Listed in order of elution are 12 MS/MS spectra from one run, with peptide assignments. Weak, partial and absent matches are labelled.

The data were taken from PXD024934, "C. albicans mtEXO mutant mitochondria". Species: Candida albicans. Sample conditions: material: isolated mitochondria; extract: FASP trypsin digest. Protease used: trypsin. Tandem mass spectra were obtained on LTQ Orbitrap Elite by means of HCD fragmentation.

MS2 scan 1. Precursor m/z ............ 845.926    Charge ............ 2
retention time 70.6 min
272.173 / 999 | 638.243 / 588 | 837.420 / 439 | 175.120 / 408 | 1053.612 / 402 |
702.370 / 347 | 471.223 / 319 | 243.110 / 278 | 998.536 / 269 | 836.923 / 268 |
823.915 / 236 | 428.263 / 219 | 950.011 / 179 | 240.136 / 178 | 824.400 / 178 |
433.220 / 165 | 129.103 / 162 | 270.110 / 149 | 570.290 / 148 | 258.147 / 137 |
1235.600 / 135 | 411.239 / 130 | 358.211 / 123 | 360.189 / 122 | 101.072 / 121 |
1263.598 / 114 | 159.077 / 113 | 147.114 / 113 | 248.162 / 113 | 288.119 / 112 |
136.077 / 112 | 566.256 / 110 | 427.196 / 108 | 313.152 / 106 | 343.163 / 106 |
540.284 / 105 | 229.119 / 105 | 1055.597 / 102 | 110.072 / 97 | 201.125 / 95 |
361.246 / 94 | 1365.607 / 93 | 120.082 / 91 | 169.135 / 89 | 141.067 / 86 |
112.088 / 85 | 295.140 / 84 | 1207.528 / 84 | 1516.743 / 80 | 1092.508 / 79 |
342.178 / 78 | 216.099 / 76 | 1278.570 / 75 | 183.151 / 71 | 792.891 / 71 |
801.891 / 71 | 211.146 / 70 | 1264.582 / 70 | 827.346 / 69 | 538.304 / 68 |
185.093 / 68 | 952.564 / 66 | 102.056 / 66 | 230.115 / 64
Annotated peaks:
y1 175.120
y4 428.263
y10 952.564
y11 1053.612
y14++ 702.370
b2 159.077
b3 288.119
b6 638.243
b13 1263.598
b16 1516.743
y4-NH3 411.239
b2-H2O 141.067
b3-H2O 270.110
a13 1235.600
precursor-H2O++ 836.923
precursor-NH3++ 837.420
TGA internal 230.115
EVN internal 343.163
Imm-E 102.056
Imm-R-NH3 112.088
Sequence: GTEVNDTGAPISVPVGR with a sodium ion in place of a proton (+21.982 Da) (unlocalised) (about even)

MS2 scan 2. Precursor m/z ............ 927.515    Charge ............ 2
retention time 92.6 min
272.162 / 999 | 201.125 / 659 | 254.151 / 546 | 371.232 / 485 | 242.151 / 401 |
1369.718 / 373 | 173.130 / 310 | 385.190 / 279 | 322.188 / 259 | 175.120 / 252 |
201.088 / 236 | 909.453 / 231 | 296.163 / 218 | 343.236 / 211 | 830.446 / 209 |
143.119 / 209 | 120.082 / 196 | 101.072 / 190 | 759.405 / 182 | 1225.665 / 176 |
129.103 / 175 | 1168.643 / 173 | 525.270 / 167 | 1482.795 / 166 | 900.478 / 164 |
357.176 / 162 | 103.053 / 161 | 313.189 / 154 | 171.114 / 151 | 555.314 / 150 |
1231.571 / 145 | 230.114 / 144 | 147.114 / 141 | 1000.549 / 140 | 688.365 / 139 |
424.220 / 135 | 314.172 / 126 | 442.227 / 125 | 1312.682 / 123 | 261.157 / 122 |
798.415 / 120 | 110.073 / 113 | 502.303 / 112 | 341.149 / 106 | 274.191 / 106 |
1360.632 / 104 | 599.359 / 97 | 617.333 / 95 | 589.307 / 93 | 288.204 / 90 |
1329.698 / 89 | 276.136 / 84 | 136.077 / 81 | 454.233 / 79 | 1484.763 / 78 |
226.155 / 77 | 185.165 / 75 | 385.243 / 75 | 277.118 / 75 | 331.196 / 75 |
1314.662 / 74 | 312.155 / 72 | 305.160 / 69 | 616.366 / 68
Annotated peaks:
y1 147.114
y2 261.157
y4 502.303
y5 617.333
y6 688.365
y7 759.405
y8 830.446
y10 1000.549
y12 1168.643
y13 1225.665
y14 1312.682
y15 1369.718
y16 1482.795
b2 201.125
b3 272.162
b4 371.232
y1-H2O 129.103
b3-H2O 254.151
a2 173.130
a4 343.236
VA-CO internal 143.119
VA internal 171.114
QL internal 242.151
AGLA internal 313.189
Imm-Q 101.072
Sequence: TVAVIGSGPAGLAAADQLNK with an M+1 precursor (almost certain)

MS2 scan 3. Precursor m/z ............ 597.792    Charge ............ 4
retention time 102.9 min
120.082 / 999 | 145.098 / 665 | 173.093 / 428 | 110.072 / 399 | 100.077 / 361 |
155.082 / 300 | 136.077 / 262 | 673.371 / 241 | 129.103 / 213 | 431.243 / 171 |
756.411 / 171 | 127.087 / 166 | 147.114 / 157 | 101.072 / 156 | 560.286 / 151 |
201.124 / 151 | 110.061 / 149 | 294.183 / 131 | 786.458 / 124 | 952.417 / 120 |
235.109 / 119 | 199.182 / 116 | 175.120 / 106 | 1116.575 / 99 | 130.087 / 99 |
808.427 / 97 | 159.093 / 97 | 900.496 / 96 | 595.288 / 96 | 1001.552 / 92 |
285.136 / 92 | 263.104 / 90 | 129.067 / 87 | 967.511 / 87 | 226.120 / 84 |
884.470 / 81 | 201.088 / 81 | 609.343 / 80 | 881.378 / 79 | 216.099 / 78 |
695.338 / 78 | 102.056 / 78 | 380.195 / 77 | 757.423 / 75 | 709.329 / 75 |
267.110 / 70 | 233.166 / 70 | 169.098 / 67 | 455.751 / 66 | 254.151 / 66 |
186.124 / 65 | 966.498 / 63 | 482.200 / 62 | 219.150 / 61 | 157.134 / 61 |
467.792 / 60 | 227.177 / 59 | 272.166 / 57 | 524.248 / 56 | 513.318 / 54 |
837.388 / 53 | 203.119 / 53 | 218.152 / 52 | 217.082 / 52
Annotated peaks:
y1 147.114
y2 294.183
y3 431.243
y4 560.286
y5 673.371
y6 786.458
y7 900.496
y8 1001.552
y9 1116.575
b2 173.093
y1-H2O 129.103
y1-NH3 130.087
b2-H2O 155.082
b3-H2O 226.120
a2 145.098
AG internal 129.067
LL-CO internal 199.182
TN internal 216.099
DT internal 217.082
LL internal 227.177
DF-CO internal 235.109
DF internal 263.104
EH internal 267.110
HF internal 285.136
LEH internal 380.195
Imm-Q 101.072
Imm-E 102.056
Imm-H 110.072
Imm-F 120.082
Sequence: ATAGDTHLGGQDFDTNLLEHFK with an M+1 precursor (highly likely)

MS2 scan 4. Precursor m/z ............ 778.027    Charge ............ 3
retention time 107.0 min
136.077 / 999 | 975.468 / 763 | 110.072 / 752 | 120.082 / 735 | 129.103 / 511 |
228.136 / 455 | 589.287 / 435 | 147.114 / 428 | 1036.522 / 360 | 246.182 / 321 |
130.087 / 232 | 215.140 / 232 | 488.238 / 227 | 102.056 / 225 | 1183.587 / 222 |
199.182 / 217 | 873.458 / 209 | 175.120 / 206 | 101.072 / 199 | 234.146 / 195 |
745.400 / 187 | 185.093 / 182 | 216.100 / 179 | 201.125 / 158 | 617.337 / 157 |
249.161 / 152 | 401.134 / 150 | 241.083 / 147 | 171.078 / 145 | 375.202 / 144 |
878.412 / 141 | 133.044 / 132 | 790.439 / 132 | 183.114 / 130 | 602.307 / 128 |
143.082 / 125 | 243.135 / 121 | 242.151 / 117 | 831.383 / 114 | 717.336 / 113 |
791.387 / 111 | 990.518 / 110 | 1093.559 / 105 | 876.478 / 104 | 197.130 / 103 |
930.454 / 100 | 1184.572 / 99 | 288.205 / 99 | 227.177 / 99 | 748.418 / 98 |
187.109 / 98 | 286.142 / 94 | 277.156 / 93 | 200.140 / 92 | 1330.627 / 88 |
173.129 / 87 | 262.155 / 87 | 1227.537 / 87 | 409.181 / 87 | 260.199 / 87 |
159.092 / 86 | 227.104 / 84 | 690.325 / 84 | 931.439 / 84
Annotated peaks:
y1 147.114
y2 234.146
y5 589.287
y6 690.325
y7 791.387
y8 878.412
y9 975.468
y9++ 488.238
y1-H2O 129.103
y1-NH3 130.087
y5-H2O++ 286.142
Imm-E 102.056
Imm-F 120.082
Imm-Y 136.077
Sequence: SGYTGEDGFELSIPSTTPEESK with an M+1 precursor (highly likely)

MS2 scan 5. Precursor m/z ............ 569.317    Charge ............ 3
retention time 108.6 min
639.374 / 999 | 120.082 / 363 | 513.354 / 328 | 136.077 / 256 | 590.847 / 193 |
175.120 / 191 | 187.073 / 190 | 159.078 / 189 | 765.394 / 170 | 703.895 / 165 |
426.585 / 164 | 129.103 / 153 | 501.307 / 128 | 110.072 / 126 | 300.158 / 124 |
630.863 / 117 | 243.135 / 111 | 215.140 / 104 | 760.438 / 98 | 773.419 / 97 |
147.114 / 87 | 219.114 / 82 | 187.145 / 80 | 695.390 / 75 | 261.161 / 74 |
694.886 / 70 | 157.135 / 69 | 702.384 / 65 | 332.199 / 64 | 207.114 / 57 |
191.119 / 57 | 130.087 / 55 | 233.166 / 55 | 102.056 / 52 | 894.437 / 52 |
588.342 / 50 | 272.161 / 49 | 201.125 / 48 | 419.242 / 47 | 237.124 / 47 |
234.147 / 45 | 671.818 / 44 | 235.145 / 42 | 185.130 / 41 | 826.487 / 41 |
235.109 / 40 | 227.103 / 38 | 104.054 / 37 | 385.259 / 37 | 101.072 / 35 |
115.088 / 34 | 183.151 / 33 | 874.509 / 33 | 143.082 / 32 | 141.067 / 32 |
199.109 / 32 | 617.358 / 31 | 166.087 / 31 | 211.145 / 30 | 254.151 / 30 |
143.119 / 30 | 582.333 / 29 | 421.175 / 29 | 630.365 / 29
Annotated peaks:
y1 175.120
y3 385.259
y4 513.354
y7 826.487
y10++ 590.847
y11++ 639.374
y12++ 703.895
y13++ 760.438
b2 187.073
b3 300.158
y10-NH3++ 582.333
y11-H2O++ 630.365
y11-NH3++ 630.863
y12-H2O++ 694.886
a2 159.078
a3 272.161
AI-CO internal 157.135
PL-CO internal 183.151
AI internal 185.130
PT internal 199.109
PL internal 211.145
IE-CO internal 215.140
EP internal 227.103
IE internal 243.135
Imm-E 102.056
y12-H2O++ M+1 695.390
Sequence: DAIEPPTRPTDKPLR (almost certain)

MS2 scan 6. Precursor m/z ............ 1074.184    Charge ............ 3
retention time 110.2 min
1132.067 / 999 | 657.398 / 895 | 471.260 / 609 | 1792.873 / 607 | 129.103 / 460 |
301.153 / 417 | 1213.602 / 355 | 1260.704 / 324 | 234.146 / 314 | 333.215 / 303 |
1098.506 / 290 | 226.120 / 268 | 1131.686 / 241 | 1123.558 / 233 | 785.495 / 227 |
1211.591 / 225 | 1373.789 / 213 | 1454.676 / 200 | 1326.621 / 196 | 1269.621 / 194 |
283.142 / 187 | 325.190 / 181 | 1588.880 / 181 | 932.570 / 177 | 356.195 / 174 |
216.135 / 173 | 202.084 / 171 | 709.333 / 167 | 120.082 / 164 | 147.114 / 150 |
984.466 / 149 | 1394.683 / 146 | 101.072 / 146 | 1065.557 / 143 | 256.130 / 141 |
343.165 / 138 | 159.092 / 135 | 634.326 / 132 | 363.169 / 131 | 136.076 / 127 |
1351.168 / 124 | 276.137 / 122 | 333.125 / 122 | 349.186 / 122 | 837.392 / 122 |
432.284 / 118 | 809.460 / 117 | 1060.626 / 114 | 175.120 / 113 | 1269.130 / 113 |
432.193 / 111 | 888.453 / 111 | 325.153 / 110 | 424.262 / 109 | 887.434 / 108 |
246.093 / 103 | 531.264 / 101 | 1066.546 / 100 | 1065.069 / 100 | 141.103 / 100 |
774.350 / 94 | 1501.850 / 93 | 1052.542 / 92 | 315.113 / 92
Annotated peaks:
y1 175.120
y3 349.186
y6 709.333
y7 837.392
y8 984.466
y9 1098.506
y10 1211.591
y11 1326.621
y12 1454.676
y15 1792.873
y20++ 1132.067
y21++ 1213.602
y23++ 1351.168
y24++ 1394.683
b3 301.153
b4 432.193
y20-NH3++ 1123.558
y22-NH3++ 1269.130
b3-H2O 283.142
PGT internal 256.130
SNM-H2O internal 315.113
SNM internal 333.125
DIN internal 343.165
SFQ internal 363.169
PGTSK internal 471.260
Imm-Q 101.072
Imm-F 120.082
Imm-Y 136.076
y22-NH3++ M+1 1269.621
Sequence: VSNMSFQYPGTSKPQIQDINFQC[Carbamidomethyl]SLSSR with an M+1 precursor (almost certain)

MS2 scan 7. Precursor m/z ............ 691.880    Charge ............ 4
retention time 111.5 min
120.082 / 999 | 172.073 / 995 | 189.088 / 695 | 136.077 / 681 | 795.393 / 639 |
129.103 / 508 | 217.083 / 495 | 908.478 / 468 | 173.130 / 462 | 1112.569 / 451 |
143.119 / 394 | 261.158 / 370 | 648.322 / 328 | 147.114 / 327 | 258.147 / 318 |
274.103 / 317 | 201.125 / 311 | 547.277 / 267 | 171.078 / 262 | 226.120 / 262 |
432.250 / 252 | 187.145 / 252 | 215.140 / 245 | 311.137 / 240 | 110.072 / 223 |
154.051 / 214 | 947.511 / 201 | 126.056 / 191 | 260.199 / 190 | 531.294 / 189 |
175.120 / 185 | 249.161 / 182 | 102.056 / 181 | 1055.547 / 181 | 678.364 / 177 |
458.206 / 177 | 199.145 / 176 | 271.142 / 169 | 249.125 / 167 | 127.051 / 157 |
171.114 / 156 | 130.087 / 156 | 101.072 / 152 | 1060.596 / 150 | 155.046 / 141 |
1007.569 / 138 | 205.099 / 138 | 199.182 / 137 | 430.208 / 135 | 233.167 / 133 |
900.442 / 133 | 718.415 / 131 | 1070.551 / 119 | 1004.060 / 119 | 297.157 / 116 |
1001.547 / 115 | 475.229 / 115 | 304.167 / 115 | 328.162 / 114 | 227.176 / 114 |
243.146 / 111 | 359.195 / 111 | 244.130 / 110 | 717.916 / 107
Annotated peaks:
y1 147.114
y2 261.158
y12++ 717.916
y16++ 947.511
y17++ 1004.060
y18++ 1060.596
b2 217.083
b3 274.103
y1-H2O 129.103
y1-NH3 130.087
y2-H2O 243.146
y2-NH3 244.130
a2 189.088
GIS internal 258.147
Imm-E 102.056
Imm-Y 136.077
y12++ M+1 718.415
Sequence: SEGISGIIITDKDYPVRPAYTLINK with an M+1 precursor (highly likely)

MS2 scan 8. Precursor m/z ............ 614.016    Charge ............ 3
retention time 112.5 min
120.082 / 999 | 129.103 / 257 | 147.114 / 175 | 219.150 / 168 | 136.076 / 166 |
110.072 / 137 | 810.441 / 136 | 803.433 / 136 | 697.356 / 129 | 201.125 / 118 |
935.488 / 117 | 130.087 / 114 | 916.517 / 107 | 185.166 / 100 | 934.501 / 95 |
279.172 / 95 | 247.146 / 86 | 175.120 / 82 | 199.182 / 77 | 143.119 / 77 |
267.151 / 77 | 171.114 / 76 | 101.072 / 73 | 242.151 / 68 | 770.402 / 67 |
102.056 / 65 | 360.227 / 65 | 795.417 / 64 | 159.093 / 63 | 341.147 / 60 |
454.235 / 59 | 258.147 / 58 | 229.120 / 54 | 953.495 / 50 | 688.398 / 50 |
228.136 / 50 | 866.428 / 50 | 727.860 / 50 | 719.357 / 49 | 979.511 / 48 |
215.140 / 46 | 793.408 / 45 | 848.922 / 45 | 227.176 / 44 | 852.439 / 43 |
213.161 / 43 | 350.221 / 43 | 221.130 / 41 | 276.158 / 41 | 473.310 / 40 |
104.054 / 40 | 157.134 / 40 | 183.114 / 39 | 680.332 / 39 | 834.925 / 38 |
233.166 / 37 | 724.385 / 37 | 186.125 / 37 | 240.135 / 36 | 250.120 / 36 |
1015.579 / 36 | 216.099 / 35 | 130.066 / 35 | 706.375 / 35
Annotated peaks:
y1 147.114
y3 360.227
y4 473.310
y6 688.398
y7 803.433
y8 916.517
b2 229.120
b6 697.356
b7 810.441
y1-H2O 129.103
y1-NH3 130.087
b6-NH3 680.332
b7-NH3 793.408
a2 201.125
PEN internal 341.147
PENL internal 454.235
Imm-Q 101.072
Imm-E 102.056
Sequence: DLKPENLLLDSQLNVK with an M+1 precursor (almost certain)

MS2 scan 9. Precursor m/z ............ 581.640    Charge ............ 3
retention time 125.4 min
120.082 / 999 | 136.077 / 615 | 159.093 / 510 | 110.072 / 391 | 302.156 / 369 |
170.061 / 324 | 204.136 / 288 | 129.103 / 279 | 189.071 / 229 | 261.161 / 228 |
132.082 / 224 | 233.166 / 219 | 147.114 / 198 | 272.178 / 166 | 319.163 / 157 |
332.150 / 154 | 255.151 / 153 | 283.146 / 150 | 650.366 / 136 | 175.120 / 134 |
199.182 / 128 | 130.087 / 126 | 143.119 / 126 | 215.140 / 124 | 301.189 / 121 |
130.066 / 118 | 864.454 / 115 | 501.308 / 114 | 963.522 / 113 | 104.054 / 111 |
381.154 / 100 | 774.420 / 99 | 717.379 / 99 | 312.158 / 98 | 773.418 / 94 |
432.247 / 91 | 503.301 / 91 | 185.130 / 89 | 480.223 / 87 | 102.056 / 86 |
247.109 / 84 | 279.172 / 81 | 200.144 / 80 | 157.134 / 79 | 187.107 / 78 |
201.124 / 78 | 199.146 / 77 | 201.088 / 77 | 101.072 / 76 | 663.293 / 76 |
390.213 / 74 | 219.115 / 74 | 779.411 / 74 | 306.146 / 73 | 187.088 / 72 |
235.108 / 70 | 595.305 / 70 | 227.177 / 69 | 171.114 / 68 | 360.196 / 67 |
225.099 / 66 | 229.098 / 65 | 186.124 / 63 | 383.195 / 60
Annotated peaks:
y1 147.114
y2 204.136
y3 319.163
y4 432.247
y7 717.379
y8 864.454
y9 963.522
y1-H2O 129.103
y1-NH3 130.087
y2-H2O 186.124
y2-NH3 187.107
a2 272.178
DGAH internal 381.154
Imm-E 102.056
Imm-H 110.072
Imm-F 120.082
Imm-W 159.093
Sequence: WLDGAHVVFGEVLDGK with an M+1 precursor (highly likely)

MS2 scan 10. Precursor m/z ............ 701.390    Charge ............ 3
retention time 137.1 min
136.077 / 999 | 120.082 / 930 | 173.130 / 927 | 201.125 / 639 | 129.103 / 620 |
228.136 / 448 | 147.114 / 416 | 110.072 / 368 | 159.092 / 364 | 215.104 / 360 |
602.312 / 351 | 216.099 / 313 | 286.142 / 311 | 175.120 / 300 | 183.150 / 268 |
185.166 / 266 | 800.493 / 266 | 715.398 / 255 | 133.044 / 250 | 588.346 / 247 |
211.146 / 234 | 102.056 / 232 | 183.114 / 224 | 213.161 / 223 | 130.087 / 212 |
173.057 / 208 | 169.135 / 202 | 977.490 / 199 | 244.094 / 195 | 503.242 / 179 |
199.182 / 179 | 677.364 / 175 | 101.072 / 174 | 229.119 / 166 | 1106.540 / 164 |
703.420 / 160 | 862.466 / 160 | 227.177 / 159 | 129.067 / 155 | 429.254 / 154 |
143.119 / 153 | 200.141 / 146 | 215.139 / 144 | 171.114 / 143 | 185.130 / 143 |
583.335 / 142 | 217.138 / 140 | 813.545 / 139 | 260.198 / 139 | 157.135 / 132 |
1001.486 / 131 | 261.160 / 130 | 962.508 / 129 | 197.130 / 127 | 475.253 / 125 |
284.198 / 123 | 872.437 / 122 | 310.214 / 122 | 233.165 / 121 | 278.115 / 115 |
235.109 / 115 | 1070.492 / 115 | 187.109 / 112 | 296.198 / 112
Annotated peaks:
y1 147.114
y4 475.253
y7 800.493
b2 228.136
y1-H2O 129.103
y1-NH3 130.087
y11-NH3++ 583.335
a2 200.141
Imm-Y 136.077
Sequence: INYNTVGGVN[Deamidated]GPLVILDNVK with an M+2 precursor (about even); alternatively INYN[Deamidated]TVGGVNGPLVILDNVK with an M+2 precursor (less likely)

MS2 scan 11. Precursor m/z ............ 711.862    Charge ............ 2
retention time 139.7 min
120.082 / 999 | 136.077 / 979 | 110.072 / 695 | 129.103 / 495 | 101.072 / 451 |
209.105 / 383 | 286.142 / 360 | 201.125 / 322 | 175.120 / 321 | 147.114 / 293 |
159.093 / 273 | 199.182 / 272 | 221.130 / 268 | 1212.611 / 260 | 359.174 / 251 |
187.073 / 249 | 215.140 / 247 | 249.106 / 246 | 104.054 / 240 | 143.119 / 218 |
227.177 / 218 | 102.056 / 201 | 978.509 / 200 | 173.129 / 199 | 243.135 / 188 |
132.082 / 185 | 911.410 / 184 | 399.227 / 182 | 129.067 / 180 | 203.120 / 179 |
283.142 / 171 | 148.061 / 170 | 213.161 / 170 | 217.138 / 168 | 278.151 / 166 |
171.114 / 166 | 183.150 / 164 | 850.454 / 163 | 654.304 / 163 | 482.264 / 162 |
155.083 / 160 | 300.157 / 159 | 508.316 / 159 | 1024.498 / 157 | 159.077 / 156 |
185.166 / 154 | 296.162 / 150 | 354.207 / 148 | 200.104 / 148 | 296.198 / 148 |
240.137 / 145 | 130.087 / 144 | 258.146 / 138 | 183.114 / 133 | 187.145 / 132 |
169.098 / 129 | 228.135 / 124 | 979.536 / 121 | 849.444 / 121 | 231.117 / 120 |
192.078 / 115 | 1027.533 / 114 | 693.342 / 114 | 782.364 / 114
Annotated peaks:
y1 175.120
y6 654.304
y7 782.364
y8 911.410
y9 1024.498
b2 187.073
b3 286.142
b4 399.227
a2 159.077
a3 258.146
Imm-Q 101.072
Imm-E 102.056
Imm-M 104.054
Imm-Y 136.077
Sequence: GEVLLEQAYGGMR (highly likely)

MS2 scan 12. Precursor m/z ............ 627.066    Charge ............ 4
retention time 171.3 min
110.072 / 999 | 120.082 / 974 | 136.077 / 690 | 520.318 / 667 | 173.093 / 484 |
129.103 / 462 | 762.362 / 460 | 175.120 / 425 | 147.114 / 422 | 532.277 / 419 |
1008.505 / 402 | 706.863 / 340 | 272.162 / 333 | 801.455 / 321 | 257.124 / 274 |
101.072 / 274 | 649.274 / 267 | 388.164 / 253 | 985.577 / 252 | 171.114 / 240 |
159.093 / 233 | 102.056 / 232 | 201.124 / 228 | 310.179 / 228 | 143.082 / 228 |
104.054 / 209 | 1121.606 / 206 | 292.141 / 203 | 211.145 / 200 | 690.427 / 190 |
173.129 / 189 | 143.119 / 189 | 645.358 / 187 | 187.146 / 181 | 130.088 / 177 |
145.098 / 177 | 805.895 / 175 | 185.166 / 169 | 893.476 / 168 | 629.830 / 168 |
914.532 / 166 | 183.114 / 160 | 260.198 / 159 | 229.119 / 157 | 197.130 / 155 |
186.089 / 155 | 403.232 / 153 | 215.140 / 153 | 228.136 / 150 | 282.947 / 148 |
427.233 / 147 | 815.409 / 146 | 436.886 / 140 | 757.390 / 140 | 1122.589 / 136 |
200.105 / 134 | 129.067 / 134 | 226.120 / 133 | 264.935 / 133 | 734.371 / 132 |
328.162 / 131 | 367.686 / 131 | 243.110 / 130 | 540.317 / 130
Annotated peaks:
y1 175.120
y3 403.232
y4 532.277
y5 645.358
y7 893.476
y8 1008.505
y9 1121.606
y10++ 629.830
y12++ 706.863
y13++ 757.390
b3 388.164
b5 649.274
b6 762.362
b14++ 805.895
a6 734.371
PGH internal 292.141
Imm-E 102.056
Imm-H 110.072
Imm-F 120.082
Imm-Y 136.077
Sequence: SYHFNLIDTPGHIDFTIEVER with an M+2 precursor (almost certain)